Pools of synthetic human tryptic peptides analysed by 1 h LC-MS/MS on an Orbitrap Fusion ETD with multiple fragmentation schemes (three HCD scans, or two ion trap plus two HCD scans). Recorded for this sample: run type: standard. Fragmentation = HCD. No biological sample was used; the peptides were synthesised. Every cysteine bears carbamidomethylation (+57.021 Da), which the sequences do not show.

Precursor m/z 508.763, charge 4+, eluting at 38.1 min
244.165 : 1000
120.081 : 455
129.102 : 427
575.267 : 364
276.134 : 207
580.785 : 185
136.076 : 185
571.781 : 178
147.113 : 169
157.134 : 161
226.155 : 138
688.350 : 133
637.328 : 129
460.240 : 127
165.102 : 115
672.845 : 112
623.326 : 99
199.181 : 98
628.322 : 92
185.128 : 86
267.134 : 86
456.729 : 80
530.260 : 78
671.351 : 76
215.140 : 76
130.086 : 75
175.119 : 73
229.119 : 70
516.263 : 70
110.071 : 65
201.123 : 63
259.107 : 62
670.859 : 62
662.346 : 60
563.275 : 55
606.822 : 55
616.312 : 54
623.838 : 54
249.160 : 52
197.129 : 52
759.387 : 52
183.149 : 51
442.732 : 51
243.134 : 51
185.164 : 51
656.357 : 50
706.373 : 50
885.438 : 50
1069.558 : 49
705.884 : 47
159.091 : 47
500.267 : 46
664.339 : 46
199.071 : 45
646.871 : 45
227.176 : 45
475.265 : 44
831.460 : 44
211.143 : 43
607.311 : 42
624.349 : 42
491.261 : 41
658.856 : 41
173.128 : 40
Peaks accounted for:
m/z 147.113: y1
m/z 244.165: y2
m/z 460.240: y4
m/z 575.267: y5
m/z 688.350: y6
m/z 759.387: y7
m/z 276.134: b2
m/z 475.265: b4
m/z 456.729: b7^2+
m/z 530.260: b8^2+
m/z 580.785: b9^2+
m/z 637.328: b10^2+
m/z 672.845: b11^2+
m/z 129.102: y1-18
m/z 130.086: y1-17
m/z 226.155: y2-18
m/z 259.107: b2-17
m/z 571.781: b9-18^2+
m/z 628.322: b10-18^2+
m/z 664.339: b11-17^2+
m/z 157.134: int. IA-28
m/z 185.128: int. IA
m/z 197.129: int. TI-18
m/z 201.123: int. ID-28
m/z 215.140: int. TI
m/z 229.119: int. ID
m/z 110.071: immonium H
m/z 120.081: immonium F
m/z 159.091: immonium W
Best hit: FQKAWNHFTIAIDTDPK
How sure: near certain, 99%
Alternatives: none
PTMs: none
Matched intensity: 69%
Bonds covered: 11 of 16
Precursor neutral mass: 2031.023 Da
Order taken from the database: F1-Q2, K3-A4, W5-H7, T14-D15